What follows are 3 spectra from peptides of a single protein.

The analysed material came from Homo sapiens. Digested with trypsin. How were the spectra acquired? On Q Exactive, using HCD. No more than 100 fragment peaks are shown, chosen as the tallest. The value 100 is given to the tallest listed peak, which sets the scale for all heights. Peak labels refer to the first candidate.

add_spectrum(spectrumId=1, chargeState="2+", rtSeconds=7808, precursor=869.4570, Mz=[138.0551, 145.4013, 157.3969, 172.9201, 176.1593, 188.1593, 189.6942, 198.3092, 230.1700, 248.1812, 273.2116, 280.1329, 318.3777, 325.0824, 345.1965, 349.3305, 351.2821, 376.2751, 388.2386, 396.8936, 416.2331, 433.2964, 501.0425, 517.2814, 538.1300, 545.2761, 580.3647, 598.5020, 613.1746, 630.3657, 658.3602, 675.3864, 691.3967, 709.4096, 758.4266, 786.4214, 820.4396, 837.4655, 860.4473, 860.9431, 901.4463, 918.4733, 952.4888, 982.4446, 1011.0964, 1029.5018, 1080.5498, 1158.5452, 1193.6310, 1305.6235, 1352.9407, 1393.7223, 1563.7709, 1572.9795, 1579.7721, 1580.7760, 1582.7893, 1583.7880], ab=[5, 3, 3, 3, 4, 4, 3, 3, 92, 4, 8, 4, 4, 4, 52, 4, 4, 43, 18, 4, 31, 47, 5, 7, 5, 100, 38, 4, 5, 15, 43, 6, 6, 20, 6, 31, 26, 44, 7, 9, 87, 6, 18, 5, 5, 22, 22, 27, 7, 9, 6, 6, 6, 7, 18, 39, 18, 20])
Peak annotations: 376.2751 y1 +K(+229.16) | 433.2964 y2 +G | 580.3647 y3 +F | 709.4096 y4 +E | 837.4655 y5 +Q | 952.4888 y6 +D | 1080.5498 y7 +Q | 1193.6310 y8 +L | 1393.7223 y10 +AE | 345.1965 b1 +(+229.16)-D | 416.2331 b2 +A | 545.2761 b3 +E | 658.3602 b4 +L | 786.4214 b5 +Q | 901.4463 b6 +D | 1029.5018 b7 +Q | 1158.5452 b8 +E | 1305.6235 b9 +F | 691.3967 y4-18 | 820.4396 y5-17 | 388.2386 a2 | 517.2814 a3 | 630.3657 a4 | 758.4266 a5 | 860.4473 precursor-18^2 | 860.9431 precursor-17^2 | 230.1700 whole tag
Interpretation: (+229.16)-DAELQDQEFGK(+229.16)
Estimated confidence: confident, 99%
Other candidates: none

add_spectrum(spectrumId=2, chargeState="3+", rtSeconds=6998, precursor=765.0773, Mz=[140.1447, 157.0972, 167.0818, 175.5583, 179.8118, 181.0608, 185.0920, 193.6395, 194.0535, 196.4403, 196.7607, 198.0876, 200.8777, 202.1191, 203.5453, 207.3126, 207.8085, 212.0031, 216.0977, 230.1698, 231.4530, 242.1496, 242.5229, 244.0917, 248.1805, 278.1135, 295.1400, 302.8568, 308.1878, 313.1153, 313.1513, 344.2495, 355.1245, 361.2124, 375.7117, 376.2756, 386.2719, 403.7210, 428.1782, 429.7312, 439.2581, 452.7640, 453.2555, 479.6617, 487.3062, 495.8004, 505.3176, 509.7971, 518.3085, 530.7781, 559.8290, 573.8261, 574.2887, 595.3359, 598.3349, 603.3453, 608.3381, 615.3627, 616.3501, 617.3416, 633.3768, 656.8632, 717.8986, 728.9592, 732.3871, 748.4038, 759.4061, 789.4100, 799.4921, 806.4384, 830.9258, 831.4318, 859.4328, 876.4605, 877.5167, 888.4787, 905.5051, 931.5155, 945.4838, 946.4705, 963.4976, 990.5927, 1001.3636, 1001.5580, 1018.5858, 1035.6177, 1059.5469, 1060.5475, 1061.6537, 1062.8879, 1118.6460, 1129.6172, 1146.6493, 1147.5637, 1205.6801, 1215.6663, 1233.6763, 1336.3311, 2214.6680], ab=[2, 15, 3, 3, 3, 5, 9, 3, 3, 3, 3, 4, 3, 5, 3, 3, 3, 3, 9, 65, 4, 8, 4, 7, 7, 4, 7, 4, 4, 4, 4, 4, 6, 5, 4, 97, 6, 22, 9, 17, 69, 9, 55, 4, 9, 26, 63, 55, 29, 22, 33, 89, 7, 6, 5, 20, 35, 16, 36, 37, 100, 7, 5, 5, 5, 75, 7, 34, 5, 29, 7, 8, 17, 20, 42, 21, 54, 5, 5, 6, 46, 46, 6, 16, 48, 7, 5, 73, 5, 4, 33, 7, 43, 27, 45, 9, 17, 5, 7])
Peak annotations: 376.2756 y1 +K(+229.16) | 505.3176 y2 +E | 633.3768 y3 +Q | 748.4038 y4 +D | 876.4605 y5 +Q | 963.4976 y6 +S | 1060.5475 y7 +P | 530.7781 y7^2 | 574.2887 y8^2 +S | 386.2719 b1 +(+229.16)-R | 193.6395 b1^2 | 806.4384 b5 | 403.7210 b5^2 | 905.5051 b6 +V | 453.2555 b6^2 | 1018.5858 b7 +L | 509.7971 b7^2 | 1146.6493 b8 +Q | 573.8261 b8^2 | 1233.6763 b9 +S | 617.3416 b9^2 | 830.9258 b13^2 | 487.3062 y2-18 | 615.3627 y3-18 | 616.3501 y3-17 | 308.1878 y3-18^2 | 859.4328 y5-17 | 429.7312 y5-18^2 | 945.4838 y6-18 | 946.4705 y6-17 | 603.3453 b3-17 | 732.3871 b4-17 | 789.4100 b5-17 | 888.4787 b6-17 | 1001.5580 b7-17 | 1129.6172 b8-17 | 1215.6663 b9-18 | 608.3381 b9-18^2 | 656.8632 b10-18^2 | 990.5927 a7 | 1118.6460 a8 | 1205.6801 a9 | 759.4061 precursor-17^3 | 157.0972 int(GV) | 167.0818 int(SP-18) | 185.0920 int(SP) | 198.0876 int(QS-18) | 216.0977 int(QS) | 242.1496 int(LQ) | 244.0917 int(QD) | 295.1400 int(QSP-18) | 313.1513 int(QSP) | 428.1782 int(PSQD) | 230.1698 whole tag | 831.4318 b13^2+i
Interpretation: (+229.16)-RFSEGVLQSPSQDQEK(+229.16)
Estimated confidence: confident, 99%
Other candidates: none

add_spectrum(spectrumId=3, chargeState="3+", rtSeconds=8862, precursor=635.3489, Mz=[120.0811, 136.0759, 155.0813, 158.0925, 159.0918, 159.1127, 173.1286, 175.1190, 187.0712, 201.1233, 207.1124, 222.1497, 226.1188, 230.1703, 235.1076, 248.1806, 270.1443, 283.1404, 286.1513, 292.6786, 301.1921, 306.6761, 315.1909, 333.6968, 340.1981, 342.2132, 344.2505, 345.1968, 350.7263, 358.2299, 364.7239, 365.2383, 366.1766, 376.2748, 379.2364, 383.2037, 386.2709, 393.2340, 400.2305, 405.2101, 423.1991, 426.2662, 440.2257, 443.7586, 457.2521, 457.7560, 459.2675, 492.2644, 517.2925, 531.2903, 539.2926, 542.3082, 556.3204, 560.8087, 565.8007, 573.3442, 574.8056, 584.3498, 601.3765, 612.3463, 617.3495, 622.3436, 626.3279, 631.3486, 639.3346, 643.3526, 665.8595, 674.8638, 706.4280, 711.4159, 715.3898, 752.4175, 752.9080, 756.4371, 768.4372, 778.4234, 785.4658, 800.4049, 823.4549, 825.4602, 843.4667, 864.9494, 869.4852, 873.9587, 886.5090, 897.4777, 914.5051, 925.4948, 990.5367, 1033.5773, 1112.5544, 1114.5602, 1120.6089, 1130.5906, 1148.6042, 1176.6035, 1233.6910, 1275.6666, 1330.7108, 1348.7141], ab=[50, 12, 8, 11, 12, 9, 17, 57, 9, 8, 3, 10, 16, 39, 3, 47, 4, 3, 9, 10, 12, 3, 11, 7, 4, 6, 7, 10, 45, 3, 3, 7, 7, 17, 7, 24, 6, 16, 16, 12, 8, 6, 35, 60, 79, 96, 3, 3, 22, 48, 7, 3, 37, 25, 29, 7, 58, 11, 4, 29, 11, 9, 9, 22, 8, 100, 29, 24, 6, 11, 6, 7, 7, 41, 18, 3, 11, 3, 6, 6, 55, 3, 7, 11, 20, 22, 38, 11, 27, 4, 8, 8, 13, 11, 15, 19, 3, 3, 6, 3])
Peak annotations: 175.1190 y1 +R | 400.2305 y3 +PQ | 457.2521 y4 +G | 556.3204 y5 +V | 643.3526 y6 +S | 756.4371 y7 +L | 843.4667 y8 +S | 990.5367 y9 +F | 1176.6035 y11 +GE | 1275.6666 y12 +V | 386.2709 b1 +(+229.16)-R | 222.1497 b2^2 +G | 315.1909 b3^2 +W | 364.7239 b4^2 +V | 785.4658 b5 +G | 393.2340 b5^2 | 914.5051 b6 +E | 457.7560 b6^2 | 531.2903 b7^2 +F | 1148.6042 b8 +S | 574.8056 b8^2 | 631.3486 b9^2 +L | 1348.7141 b10 +S | 674.8638 b10^2 | 752.9080 b12^2 +VG | 158.0925 y1-17 | 286.1513 y2-17 | 383.2037 y3-17 | 440.2257 y4-17 | 539.2926 y5-17 | 626.3279 y6-17 | 825.4602 y8-18 | 426.2662 b2-17 | 612.3463 b3-17 | 306.6761 b3-17^2 | 711.4159 b4-17 | 768.4372 b5-17 | 897.4777 b6-17 | 1130.5906 b8-18 | 565.8007 b8-18^2 | 622.3436 b9-18^2 | 1330.7108 b10-18 | 665.8595 b10-18^2 | 715.3898 b11-18^2 | 601.3765 a3 | 886.5090 a6 | 1120.6089 a8 | 155.0813 int(GP) | 173.1286 int(SL-28) | 187.0712 int(GE) | 201.1233 int(SL) | 207.1124 int(FS-28) | 226.1188 int(PQ) | 235.1076 int(FS) | 283.1404 int(GPQ) | 120.0811 Imm-F | 159.0918 Imm-W | 230.1703 whole tag
Interpretation: (+229.16)-RGWVGEFSLSVGPQR
Estimated confidence: confident, 99%
Other candidates: none

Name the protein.
182 kDa tankyrase-1-binding protein (TNKS1BP1, Q9C0C2).